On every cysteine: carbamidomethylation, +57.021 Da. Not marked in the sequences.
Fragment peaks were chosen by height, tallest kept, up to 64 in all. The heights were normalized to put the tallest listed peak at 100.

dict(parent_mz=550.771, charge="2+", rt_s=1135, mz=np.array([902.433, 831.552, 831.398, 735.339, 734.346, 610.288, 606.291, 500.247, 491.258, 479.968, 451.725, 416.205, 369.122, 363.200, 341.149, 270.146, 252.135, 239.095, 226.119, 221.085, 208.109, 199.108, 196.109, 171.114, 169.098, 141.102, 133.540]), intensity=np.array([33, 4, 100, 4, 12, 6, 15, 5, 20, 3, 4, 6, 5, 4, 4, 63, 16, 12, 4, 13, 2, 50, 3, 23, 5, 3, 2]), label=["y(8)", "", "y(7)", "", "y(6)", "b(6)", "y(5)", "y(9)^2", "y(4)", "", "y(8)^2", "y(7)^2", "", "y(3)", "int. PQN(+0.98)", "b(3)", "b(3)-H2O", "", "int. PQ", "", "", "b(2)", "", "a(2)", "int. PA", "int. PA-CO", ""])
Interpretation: TPAPQN(+0.98)QTSR 0.98
Modified residues: deamidation on N6; Matched intensity: 88%; Backbone bonds with an ion: 7 of 9; Organism: Homo sapiens; Neutral mass: 1099.527 Da

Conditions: The biological source of the sample is Homo sapiens. Fragmentation method: HCD.